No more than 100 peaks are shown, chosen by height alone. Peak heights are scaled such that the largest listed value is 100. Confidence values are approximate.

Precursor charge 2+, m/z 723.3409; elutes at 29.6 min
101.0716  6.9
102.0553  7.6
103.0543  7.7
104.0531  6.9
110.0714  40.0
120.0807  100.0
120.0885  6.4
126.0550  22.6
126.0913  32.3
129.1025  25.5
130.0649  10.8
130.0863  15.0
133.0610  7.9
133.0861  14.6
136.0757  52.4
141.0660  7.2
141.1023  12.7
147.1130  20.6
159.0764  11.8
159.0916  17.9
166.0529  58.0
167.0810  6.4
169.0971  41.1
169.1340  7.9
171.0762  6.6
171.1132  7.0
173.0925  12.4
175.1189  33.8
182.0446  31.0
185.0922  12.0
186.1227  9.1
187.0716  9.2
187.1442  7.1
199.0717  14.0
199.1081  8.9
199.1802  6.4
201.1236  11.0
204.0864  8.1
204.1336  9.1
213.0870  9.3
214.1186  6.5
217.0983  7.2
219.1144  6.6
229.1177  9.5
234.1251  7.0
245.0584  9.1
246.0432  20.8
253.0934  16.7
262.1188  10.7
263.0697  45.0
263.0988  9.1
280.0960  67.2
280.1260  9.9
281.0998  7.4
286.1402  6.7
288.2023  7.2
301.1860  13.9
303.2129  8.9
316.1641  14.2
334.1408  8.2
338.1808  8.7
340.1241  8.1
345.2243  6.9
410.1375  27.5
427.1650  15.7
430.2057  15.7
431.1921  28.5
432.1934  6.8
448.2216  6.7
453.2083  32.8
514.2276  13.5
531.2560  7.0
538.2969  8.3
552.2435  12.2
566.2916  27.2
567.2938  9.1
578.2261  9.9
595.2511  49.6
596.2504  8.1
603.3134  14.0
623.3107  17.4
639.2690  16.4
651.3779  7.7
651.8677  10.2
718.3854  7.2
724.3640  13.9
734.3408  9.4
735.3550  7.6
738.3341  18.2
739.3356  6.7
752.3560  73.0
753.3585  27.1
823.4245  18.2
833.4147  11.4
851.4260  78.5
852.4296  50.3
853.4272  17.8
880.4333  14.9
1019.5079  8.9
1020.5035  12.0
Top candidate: LSHDLGEVPAFNM[+15.9949] (99%)
Theoretical neutral mass: 1444.6657 Da | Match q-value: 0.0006 | Protein match: Larval serum protein 2 (Lsp2, Q24388) | Position in protein: 275-287 | Species: Drosophila melanogaster | Measured neutral mass: 1444.667 Da | Residues the ladder does not order: L1-S2, P9-A10
Peak identities: 102.0553 -> imm. E | 104.0531 -> imm. M | 110.0714 -> imm. H | 120.0807 -> imm. F | 141.1023 -> internal PA-CO | 159.0764 -> internal GE-CO | 166.0529 -> y1 | 169.0971 -> internal PA | 171.1132 -> internal LG | 187.0716 -> internal GE | 201.1236 -> b2 | 219.1144 -> internal AF | 229.1177 -> internal DL | 234.1251 -> internal FN-CO | 253.0934 -> internal HD | 262.1188 -> internal FN | 263.0697 -> y2-NH3 | 280.0960 -> y2 | 281.0998 -> y2 M+1 | 286.1402 -> internal DLG | 316.1641 -> internal PAF | 338.1808 -> b3 | 340.1241 -> internal SHD | 410.1375 -> y3-NH3 | 427.1650 -> y3 | 430.2057 -> internal PAFN | 453.2083 -> b4 | 531.2560 -> y5-CH4SO | 538.2969 -> a5 | 566.2916 -> b5 | 567.2938 -> b5 M+1 | 578.2261 -> y5-NH3 | 595.2511 -> y5 | 596.2504 -> y5 M+1 | 623.3107 -> b6 | 724.3640 -> a7 | 734.3408 -> b7-H2O | 752.3560 -> b7 | 753.3585 -> b7 M+1 | 823.4245 -> a8 | 833.4147 -> b8-H2O | 851.4260 -> b8 | 852.4296 -> b8 M+1 | 853.4272 -> b8 M+2 | 1019.5079 -> b10

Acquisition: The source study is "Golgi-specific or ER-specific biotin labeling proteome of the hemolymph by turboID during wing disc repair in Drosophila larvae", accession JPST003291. The analysed material came from Drosophila melanogaster. enzyme=trypsin. Instrument used: Q Exactive. Fragmentation used: HCD.